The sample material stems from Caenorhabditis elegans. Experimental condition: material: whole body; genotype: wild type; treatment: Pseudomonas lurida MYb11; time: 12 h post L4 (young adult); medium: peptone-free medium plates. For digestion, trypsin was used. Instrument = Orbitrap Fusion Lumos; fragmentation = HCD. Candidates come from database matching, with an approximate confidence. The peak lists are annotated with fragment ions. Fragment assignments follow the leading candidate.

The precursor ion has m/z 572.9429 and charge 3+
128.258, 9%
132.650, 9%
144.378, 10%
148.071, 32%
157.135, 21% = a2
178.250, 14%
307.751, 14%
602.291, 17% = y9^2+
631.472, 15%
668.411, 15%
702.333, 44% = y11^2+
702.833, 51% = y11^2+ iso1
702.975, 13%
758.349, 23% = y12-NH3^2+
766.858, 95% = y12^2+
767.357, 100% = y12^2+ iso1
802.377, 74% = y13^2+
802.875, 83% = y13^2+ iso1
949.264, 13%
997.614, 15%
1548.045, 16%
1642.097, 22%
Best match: LAEAEEQRETEQQR
Estimated confidence: good
Mods: none; Chemical formula: C68H113N23O29; Source protein: 3-dehydrosphinganine reductase (CELE_Y37E11AM.3, U4PBL3); Protein's organism: Caenorhabditis elegans